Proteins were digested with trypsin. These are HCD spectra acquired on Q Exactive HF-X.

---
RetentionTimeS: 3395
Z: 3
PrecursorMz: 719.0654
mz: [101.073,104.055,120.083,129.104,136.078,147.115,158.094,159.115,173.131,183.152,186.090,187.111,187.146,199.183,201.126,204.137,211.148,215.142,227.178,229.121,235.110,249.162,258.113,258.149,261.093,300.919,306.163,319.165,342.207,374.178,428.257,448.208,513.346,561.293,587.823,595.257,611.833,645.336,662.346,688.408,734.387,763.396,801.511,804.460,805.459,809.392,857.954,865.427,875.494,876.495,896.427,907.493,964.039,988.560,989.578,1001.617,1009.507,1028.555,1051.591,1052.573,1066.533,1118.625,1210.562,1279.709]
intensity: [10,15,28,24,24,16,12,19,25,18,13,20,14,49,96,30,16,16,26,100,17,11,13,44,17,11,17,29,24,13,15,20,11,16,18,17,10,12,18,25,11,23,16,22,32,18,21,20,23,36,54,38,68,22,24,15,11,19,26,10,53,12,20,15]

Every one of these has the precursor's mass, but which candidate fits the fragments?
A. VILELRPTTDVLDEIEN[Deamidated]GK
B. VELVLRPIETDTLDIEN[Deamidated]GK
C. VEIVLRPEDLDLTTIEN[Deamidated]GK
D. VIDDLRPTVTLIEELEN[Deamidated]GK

Candidate C, VEIVLRPEDLDLTTIEN[Deamidated]GK. In terms of matched b and y ions, the counts are 6 for A, 11 for B, 15 for C and 6 for D.

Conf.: 0.99
Assignments:
129.104 → y1-H2O+
147.115 → y1+
187.111 → y2-NH3+
201.126 → a2+
204.137 → y2+
229.121 → b2+
319.165 → y3+
342.207 → b3+
448.208 → y4+
561.293 → y5+
662.346 → y6+
763.396 → y7+
857.954 → y15++
907.493 → y16++
964.039 → y17++
1028.555 → y18++
1051.591 → b9+
1279.709 → b11+